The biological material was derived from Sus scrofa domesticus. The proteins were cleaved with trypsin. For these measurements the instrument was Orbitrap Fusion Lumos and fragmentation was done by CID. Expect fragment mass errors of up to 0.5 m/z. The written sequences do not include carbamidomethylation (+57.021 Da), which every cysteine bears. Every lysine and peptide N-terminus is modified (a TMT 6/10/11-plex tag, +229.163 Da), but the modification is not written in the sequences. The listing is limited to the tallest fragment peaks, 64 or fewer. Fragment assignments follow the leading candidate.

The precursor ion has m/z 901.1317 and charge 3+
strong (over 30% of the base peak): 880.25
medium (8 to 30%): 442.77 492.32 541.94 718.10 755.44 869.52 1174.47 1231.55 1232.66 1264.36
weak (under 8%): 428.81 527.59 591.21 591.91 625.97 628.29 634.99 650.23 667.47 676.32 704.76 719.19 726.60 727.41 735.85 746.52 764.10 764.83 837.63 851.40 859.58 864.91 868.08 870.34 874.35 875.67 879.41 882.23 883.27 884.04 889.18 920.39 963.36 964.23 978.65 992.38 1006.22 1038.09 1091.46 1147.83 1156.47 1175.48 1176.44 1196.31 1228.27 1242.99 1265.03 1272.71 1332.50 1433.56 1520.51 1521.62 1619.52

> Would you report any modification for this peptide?
None to report.

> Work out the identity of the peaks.
| m/z | ion |
|---|---|
| 963.36 | y8 |
| 1174.47 | y10 |
| 1231.55 | y11 |
| 1332.50 | y12 |
| 1433.56 | y13 |
| 1520.51 | y14 |
| 1619.52 | y15 |
| 650.23 | b3 |
| 442.77 | b5++ |
| 492.32 | b6++ |
| 541.94 | b7++ |
| 735.85 | b11++ |
| 869.52 | b14++ |
| 1264.36 | b21++ |
| 755.44 | b12-H2O++ |
| 964.23 | y8 isotope |
| 1175.48 | y10 isotope |
| 1521.62 | y14 isotope |

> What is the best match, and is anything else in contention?
* EYQPHVVVSTTGPNPFNTLTDR, 99%

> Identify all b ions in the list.
b3, b5, b6, b7, b11, b14 and b21.